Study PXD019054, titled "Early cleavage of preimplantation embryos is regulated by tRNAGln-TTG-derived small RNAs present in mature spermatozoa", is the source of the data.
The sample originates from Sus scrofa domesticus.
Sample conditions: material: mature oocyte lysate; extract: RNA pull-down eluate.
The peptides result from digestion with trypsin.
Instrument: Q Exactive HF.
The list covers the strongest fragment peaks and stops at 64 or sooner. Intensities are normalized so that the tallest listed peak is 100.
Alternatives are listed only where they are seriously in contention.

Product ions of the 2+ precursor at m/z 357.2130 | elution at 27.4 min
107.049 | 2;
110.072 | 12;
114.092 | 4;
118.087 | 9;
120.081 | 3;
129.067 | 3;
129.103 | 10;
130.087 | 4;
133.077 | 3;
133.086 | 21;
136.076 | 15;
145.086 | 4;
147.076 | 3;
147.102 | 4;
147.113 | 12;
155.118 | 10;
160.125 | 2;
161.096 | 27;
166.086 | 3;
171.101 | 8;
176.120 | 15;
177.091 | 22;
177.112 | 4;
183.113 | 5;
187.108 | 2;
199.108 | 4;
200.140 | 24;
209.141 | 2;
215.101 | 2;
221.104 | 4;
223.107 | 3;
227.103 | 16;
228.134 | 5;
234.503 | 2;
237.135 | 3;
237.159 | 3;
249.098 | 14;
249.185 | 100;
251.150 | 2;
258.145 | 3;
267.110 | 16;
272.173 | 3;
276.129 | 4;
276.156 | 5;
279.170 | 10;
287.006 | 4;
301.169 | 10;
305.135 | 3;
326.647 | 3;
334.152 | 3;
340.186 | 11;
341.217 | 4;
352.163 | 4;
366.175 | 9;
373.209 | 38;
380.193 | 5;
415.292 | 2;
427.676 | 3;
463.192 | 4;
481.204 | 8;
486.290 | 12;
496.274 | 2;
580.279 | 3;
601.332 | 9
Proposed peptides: unassigned